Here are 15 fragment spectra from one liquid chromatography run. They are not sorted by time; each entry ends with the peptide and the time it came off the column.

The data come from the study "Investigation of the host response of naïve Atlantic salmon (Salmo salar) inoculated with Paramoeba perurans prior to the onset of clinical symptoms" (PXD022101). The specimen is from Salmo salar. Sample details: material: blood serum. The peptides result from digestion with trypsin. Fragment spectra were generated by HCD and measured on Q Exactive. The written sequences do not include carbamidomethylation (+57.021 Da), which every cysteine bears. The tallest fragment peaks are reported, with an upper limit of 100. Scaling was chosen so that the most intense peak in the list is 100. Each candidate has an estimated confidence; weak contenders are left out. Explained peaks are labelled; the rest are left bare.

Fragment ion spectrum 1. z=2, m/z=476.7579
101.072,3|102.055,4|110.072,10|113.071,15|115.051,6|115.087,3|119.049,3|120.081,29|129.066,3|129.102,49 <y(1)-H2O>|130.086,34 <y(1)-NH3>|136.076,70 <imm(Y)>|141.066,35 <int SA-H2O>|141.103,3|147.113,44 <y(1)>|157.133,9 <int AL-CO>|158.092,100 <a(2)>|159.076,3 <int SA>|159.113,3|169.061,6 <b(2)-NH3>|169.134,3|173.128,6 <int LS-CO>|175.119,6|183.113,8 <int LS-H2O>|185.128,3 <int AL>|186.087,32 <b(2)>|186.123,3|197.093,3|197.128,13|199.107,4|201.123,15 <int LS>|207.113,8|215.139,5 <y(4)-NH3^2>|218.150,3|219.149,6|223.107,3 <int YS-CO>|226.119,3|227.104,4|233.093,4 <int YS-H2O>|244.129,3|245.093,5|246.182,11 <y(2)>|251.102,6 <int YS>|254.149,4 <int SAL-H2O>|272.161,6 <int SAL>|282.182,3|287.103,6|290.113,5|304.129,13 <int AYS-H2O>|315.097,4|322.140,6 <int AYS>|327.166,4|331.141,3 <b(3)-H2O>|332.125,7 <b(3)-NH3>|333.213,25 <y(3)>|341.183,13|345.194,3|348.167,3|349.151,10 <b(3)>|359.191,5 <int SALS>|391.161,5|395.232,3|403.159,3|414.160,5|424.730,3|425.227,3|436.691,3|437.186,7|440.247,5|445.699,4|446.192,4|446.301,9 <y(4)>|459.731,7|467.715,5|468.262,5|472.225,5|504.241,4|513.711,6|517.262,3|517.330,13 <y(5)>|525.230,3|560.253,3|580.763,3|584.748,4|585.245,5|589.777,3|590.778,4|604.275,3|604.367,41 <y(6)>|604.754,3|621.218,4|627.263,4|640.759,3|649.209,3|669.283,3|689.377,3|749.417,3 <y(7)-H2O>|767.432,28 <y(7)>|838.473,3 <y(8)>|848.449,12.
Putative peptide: NAYSALSVK, probability 99%
Retention time: 21.1 min

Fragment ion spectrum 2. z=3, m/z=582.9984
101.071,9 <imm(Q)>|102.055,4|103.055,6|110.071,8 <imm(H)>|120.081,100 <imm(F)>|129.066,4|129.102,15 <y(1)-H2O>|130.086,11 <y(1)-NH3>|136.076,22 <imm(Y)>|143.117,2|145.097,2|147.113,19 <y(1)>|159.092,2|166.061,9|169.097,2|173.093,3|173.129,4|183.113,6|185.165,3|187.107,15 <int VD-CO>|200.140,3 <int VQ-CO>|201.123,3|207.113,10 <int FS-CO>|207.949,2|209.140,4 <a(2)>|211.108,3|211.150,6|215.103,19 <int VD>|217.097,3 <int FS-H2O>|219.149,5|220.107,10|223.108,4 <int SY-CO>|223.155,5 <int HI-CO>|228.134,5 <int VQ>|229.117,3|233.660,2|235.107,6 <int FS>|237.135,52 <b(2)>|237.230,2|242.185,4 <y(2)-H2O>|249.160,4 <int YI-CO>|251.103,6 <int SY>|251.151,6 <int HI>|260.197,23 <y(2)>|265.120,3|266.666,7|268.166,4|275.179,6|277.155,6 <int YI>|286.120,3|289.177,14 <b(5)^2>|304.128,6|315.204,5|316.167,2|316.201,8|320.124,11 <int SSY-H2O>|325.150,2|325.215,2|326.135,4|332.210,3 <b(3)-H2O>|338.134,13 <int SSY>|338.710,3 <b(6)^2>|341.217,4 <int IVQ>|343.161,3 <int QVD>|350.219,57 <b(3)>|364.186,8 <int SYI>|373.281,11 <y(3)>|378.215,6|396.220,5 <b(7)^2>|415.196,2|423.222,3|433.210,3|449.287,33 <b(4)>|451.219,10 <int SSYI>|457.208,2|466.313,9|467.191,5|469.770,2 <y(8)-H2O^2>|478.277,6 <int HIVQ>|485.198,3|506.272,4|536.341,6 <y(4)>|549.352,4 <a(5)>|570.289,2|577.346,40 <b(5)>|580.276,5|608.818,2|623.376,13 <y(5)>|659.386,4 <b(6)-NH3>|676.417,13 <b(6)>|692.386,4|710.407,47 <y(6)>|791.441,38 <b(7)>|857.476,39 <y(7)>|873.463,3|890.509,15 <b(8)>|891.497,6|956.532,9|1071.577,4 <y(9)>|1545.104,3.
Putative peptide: VHIVQVDVFSSYILK, probability 99%
Retention time: 47.2 min

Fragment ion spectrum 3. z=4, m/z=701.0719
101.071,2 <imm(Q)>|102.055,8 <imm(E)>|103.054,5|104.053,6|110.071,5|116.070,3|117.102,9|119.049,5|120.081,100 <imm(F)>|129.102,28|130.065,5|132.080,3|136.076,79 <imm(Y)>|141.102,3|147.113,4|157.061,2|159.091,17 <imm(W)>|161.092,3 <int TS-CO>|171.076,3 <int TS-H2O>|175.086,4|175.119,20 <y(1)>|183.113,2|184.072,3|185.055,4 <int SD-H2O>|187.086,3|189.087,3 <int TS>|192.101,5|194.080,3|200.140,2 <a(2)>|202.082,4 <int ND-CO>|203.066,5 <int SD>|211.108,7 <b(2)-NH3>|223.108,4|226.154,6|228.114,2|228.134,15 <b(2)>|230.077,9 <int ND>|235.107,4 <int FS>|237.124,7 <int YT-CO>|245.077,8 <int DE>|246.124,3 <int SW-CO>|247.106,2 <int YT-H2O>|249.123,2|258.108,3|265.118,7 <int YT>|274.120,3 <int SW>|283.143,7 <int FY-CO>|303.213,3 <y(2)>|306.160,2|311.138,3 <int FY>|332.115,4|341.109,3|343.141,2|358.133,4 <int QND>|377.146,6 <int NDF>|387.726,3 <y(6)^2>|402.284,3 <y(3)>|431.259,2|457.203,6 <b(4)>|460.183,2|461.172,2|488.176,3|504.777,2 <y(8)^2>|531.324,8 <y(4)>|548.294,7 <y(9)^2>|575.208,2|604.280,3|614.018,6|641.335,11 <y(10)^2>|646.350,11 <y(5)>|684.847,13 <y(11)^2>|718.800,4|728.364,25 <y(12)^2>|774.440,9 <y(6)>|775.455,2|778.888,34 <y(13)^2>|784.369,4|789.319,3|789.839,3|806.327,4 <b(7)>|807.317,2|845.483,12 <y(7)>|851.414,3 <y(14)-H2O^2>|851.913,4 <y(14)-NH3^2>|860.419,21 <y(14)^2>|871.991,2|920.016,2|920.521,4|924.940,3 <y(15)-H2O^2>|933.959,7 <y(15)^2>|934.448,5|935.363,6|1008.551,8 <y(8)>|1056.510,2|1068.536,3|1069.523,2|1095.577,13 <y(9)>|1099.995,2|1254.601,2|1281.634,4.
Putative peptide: VQNDFSDEFYTSSWSYAKDEVKR, probability 99%
Retention time: 39.0 min

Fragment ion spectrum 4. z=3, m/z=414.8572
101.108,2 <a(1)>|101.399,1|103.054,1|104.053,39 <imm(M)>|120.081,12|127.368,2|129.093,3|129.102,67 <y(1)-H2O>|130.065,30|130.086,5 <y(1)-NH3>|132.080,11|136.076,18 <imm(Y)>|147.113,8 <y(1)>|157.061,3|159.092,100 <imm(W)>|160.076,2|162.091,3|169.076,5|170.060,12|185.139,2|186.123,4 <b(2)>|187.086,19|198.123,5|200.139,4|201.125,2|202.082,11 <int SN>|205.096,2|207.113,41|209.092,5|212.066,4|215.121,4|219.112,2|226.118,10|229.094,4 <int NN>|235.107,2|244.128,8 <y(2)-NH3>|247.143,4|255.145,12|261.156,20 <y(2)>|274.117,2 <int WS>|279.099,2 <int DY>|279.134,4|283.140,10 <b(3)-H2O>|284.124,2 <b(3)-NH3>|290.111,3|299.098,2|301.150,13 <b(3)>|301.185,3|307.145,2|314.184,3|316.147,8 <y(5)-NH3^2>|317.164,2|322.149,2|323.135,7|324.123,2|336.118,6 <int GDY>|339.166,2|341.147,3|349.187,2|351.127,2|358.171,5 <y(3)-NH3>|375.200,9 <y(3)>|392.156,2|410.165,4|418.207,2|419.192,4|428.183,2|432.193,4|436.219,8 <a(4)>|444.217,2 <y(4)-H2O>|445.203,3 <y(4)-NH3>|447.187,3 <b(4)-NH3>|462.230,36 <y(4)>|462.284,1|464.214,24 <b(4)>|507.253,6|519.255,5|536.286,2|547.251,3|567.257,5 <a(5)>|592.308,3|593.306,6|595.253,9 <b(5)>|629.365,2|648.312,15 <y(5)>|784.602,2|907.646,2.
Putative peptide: KGDYMWSNNK, probability 99%
Retention time: 17.0 min

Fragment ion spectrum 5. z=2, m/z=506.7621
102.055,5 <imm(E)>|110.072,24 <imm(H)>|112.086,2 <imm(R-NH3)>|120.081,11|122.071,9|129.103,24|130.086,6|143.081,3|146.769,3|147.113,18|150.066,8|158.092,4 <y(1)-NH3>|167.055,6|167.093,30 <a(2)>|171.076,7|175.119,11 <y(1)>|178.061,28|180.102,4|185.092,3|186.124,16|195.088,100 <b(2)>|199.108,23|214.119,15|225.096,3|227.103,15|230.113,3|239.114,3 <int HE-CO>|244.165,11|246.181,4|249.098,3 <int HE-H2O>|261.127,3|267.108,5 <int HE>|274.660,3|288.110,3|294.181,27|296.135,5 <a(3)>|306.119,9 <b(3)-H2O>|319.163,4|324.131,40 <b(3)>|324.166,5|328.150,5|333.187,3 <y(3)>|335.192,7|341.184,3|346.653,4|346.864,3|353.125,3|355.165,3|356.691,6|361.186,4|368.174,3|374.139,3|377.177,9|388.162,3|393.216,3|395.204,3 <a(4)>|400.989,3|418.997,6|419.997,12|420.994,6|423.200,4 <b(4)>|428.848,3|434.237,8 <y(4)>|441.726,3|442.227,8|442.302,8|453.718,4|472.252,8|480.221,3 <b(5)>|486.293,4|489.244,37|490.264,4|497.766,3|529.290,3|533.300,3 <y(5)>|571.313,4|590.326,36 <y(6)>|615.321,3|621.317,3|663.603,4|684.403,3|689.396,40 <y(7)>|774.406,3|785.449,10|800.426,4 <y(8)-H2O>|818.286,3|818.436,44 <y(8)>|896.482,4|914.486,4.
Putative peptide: GHEVGVTTGR, probability 99%
Retention time: 9.1 min

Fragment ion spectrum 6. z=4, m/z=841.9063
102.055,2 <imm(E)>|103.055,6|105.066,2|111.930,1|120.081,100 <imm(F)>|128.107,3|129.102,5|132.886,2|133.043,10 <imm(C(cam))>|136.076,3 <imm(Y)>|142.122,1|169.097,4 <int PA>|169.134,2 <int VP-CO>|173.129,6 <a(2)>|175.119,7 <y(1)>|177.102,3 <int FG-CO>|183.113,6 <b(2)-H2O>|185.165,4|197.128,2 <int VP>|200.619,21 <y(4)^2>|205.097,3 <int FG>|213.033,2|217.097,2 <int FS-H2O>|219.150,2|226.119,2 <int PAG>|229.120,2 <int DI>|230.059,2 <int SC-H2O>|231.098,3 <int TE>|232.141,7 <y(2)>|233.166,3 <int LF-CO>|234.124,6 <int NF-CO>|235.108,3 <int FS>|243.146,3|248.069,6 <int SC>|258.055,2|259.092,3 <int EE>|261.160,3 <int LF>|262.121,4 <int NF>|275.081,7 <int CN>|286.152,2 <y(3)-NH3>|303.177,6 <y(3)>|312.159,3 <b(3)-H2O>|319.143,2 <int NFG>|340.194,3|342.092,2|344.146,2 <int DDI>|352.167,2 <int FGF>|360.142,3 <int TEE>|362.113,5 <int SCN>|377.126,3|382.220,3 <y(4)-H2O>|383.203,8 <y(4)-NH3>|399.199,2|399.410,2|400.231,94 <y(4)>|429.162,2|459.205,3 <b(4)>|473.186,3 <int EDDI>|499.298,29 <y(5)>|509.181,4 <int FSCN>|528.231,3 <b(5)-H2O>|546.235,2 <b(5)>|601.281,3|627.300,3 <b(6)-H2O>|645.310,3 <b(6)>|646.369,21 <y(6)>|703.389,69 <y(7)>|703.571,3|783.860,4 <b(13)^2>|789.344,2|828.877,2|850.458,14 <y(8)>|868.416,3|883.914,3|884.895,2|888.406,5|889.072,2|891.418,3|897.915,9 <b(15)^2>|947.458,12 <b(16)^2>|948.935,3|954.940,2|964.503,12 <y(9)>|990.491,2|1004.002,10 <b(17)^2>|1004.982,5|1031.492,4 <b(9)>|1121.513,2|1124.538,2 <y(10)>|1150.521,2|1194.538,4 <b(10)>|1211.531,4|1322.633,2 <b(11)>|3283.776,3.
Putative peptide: VTEESVKEEYKEDDIVLFSCNFGFVPAGR, probability 99%
Retention time: 50.6 min

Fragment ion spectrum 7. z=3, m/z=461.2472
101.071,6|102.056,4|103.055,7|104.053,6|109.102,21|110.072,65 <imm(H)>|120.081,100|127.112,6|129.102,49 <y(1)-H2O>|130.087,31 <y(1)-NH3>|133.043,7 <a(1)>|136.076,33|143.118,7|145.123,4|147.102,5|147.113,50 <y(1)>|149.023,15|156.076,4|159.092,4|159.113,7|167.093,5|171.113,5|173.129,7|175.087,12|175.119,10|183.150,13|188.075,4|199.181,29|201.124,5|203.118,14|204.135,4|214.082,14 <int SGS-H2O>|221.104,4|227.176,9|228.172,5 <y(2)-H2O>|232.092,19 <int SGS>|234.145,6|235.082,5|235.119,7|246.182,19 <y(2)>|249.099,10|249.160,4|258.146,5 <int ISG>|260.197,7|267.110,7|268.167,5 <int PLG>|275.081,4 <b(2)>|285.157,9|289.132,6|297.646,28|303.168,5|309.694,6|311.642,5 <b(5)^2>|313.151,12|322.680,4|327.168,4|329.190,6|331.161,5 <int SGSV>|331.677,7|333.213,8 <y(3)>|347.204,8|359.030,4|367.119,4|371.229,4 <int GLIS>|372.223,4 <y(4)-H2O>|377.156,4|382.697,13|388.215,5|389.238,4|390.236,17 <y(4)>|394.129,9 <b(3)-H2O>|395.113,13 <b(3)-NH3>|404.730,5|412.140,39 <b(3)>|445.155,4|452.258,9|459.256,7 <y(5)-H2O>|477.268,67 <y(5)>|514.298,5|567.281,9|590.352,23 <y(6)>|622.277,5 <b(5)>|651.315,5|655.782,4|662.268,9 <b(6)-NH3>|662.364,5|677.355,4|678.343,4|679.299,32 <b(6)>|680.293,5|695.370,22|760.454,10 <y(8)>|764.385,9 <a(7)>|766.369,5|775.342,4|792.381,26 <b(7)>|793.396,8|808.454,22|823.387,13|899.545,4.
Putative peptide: CNHPLGLISGSVK, probability 99%
Retention time: 25.2 min

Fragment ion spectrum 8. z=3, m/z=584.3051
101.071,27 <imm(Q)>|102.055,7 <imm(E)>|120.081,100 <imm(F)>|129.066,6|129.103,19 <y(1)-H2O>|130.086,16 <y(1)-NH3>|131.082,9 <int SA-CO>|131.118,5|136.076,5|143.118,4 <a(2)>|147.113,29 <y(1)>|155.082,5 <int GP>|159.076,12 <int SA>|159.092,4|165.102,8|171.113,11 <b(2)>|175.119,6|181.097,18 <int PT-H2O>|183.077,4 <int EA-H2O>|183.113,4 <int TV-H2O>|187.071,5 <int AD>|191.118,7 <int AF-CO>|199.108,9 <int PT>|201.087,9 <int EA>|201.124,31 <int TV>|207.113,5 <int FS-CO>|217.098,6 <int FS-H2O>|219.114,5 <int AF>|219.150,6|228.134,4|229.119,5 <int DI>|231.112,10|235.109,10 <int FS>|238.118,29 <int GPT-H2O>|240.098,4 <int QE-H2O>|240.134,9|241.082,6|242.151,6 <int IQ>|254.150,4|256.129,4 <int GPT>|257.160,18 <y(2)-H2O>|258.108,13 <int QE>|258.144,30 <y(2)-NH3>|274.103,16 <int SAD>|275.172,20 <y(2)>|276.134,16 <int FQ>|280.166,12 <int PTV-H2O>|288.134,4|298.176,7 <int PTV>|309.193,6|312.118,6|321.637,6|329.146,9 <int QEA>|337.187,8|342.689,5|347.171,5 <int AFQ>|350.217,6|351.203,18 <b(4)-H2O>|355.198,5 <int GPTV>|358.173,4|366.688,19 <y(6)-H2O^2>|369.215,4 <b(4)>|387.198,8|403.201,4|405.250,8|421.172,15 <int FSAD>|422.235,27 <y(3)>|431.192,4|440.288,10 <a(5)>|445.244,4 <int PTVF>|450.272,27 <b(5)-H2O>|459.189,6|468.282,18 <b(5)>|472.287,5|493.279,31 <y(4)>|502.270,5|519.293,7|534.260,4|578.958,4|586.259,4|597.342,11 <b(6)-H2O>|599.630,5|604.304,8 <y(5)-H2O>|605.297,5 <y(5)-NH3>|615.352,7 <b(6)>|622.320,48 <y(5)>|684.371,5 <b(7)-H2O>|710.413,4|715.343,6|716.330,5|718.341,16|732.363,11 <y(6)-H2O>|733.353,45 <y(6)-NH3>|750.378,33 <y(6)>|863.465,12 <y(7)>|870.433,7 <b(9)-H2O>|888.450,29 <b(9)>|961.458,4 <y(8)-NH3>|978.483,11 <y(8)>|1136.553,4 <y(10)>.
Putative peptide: LGPTVFSADIQEAFQK, probability 99%
Retention time: 47.6 min

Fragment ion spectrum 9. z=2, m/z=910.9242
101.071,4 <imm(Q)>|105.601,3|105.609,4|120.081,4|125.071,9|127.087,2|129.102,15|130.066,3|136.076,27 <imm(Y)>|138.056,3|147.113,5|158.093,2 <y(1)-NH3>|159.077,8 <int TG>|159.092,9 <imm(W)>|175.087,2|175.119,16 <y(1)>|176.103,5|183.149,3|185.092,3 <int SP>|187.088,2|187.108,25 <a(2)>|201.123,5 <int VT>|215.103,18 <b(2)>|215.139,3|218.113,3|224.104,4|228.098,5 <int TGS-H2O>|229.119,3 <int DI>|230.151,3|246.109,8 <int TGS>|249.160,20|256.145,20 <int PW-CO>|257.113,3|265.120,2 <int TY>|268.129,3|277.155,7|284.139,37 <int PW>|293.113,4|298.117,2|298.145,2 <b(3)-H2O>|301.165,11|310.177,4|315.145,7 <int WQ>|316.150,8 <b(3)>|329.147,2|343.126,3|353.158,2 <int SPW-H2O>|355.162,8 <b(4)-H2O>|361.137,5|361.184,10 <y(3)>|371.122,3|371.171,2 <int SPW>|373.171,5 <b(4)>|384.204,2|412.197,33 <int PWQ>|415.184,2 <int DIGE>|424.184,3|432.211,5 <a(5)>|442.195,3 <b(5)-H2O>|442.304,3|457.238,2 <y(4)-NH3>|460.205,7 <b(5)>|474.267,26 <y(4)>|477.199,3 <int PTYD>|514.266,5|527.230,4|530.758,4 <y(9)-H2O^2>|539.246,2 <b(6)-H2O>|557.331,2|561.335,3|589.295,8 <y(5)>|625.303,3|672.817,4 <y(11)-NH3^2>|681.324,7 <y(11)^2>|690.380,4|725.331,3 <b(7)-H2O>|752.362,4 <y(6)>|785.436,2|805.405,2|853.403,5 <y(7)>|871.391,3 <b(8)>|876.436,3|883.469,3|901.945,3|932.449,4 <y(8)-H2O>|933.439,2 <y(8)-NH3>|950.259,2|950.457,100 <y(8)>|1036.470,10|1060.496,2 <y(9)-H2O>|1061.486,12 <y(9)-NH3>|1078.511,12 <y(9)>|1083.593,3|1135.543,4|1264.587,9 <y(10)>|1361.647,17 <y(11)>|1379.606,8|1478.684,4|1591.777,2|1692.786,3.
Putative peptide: DVTGSPWQPTYDIGER, probability 99%
Further peaks fit a co-eluting peptide: KTLVDEVCADESVLSR (2+, m/z 910.96): b(2) 230.151, b(4) 442.304, b(5) 557.331, y(5) 561.335, y(6) 690.380, b(7) 785.436, y(7) 805.405, y(8) 876.436, y(9) 1036.470, y(10) 1135.543, y(12) 1379.606, y(13) 1478.684
Retention time: 38.0 min

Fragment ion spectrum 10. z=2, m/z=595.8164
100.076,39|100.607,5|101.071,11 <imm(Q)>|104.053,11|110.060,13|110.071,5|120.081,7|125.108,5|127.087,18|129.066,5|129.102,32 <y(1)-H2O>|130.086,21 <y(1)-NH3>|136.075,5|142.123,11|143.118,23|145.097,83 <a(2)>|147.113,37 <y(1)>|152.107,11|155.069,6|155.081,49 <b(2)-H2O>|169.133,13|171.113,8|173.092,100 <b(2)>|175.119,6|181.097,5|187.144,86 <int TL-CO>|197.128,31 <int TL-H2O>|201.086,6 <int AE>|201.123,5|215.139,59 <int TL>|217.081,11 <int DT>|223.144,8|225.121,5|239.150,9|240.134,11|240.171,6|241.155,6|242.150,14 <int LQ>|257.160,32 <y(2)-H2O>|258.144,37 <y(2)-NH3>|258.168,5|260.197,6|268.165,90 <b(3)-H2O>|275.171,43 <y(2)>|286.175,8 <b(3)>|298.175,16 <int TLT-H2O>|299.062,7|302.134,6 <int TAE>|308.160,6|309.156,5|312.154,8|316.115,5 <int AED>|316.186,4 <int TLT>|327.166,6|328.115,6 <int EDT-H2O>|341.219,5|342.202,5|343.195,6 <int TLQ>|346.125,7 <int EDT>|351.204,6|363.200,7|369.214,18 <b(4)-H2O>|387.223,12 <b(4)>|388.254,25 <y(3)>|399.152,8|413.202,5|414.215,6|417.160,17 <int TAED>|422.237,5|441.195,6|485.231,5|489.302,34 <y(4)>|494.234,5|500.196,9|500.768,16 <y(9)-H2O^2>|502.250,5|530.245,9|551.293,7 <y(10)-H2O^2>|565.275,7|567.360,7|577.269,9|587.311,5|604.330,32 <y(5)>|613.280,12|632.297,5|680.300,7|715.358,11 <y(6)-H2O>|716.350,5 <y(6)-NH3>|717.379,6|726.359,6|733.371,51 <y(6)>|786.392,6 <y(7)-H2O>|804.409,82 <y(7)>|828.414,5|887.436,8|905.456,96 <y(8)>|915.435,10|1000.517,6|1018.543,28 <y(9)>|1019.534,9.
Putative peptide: ATLTAEDTLQK, probability 99%
Retention time: 20.3 min

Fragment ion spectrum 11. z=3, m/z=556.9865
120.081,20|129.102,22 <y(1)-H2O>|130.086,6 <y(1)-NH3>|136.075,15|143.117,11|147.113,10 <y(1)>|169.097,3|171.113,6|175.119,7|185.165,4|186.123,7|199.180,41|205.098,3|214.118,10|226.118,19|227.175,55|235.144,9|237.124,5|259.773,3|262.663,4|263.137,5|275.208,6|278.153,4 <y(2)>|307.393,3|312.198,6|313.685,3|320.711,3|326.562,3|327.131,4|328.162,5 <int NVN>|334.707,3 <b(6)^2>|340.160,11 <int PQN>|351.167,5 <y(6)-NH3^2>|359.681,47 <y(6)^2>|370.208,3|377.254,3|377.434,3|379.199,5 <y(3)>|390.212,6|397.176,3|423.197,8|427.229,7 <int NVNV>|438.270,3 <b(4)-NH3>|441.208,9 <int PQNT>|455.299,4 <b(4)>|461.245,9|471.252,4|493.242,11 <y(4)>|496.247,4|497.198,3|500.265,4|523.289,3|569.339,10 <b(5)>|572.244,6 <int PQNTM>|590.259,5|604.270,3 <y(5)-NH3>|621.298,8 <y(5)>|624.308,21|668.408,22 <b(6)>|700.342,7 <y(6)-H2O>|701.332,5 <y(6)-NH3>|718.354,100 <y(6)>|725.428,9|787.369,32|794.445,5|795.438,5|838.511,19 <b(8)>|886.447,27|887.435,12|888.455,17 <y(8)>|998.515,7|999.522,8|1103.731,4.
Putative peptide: IKNVNVIGIPQNTMK, probability 99%
Retention time: 29.1 min

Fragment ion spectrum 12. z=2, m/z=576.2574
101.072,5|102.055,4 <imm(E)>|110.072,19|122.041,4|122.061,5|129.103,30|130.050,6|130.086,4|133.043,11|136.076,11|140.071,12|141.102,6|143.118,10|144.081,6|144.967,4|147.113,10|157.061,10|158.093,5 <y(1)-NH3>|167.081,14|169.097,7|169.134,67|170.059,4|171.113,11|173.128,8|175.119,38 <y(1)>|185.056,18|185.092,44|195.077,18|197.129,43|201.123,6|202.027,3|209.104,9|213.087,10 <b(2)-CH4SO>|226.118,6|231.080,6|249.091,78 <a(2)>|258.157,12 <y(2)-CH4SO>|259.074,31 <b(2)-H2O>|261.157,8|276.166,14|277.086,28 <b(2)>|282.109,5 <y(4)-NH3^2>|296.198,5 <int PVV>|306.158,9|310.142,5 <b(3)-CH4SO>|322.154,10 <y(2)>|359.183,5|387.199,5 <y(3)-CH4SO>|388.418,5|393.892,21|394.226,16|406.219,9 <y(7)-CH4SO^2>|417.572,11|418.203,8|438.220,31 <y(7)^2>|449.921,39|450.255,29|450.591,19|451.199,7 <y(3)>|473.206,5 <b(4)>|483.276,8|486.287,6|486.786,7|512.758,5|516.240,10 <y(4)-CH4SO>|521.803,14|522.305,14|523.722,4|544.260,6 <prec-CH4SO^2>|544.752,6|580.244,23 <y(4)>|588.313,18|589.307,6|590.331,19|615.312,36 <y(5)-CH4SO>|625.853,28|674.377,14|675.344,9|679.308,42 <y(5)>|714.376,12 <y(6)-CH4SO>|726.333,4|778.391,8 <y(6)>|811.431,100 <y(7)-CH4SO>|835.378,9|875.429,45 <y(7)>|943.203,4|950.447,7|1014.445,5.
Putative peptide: M[+15.9949]EPVVEEM[+15.9949]R, probability 99%
Retention time: 13.9 min

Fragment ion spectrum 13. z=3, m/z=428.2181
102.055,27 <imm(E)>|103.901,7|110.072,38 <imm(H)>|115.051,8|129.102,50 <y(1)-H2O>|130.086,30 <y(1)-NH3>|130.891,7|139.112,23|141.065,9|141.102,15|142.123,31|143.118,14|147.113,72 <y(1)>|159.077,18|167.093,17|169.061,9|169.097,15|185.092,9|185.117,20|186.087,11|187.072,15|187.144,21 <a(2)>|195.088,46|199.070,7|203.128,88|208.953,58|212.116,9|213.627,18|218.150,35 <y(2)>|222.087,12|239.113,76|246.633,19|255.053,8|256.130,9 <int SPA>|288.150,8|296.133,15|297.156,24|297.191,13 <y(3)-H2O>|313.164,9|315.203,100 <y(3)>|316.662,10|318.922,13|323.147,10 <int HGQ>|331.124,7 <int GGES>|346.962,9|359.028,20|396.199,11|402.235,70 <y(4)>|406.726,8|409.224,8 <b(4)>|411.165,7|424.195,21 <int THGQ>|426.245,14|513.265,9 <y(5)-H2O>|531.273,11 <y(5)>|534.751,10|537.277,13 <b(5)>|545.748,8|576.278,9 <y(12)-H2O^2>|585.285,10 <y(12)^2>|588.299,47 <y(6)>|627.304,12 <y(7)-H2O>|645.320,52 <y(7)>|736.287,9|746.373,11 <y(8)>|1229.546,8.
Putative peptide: ITHGQTGGESPAK, probability 99%
Retention time: 4.2 min

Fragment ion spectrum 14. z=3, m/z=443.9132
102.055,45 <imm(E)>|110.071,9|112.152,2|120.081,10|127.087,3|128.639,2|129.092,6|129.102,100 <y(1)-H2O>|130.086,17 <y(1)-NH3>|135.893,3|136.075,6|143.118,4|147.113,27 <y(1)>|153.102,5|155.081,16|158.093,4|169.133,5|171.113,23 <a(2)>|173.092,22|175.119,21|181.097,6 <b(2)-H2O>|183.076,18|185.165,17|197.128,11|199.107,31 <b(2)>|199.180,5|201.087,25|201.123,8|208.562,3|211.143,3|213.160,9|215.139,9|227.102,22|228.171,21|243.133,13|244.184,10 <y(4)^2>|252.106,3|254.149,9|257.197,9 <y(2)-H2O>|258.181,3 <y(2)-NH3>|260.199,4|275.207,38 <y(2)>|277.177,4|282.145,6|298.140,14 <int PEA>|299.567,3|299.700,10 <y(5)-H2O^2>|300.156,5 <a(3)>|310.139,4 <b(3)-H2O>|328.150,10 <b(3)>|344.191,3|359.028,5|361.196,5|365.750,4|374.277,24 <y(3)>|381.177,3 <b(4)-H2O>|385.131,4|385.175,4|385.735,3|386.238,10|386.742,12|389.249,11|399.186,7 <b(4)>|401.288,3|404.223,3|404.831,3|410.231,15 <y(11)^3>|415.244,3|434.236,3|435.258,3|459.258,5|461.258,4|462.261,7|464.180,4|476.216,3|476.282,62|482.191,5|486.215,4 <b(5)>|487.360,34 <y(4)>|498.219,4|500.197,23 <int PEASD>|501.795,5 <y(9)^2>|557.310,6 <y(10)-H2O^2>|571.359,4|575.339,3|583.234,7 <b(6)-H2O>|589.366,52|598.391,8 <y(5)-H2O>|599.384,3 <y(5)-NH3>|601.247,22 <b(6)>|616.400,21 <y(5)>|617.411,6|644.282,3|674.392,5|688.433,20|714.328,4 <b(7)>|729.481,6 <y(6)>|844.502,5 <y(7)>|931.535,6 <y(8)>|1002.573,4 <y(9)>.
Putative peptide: TPEASDLELVKK, probability 99%
Further peaks fit a co-eluting peptide: EAVLSTLR (2+, m/z 444.76): y(1) 175.119, b(2) 201.087, y(3) 389.249, y(4) 476.282, y(5) 589.366, y(6) 688.433
Retention time: 23.6 min

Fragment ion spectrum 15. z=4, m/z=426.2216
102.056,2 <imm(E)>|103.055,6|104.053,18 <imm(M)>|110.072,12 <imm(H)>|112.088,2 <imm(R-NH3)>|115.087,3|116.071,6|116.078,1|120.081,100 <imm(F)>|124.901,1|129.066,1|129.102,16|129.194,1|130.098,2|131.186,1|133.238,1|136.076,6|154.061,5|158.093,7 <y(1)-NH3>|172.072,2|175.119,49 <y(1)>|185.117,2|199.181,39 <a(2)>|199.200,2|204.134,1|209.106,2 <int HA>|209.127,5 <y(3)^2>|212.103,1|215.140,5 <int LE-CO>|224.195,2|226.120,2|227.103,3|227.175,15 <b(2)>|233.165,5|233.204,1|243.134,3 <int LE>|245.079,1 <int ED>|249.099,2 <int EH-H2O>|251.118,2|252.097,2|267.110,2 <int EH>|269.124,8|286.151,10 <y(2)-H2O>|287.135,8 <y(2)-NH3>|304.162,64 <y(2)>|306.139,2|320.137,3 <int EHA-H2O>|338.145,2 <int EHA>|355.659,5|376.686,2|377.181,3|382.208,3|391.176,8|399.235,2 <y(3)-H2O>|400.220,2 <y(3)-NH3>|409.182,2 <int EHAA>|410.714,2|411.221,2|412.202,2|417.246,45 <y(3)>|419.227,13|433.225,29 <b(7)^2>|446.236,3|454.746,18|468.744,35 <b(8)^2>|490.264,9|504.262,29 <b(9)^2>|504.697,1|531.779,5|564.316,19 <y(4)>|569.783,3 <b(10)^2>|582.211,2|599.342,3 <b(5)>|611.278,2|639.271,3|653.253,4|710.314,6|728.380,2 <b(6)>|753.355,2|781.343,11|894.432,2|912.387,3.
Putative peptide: LLKEDEHAAMFLER, probability 99%
Retention time: 29.6 min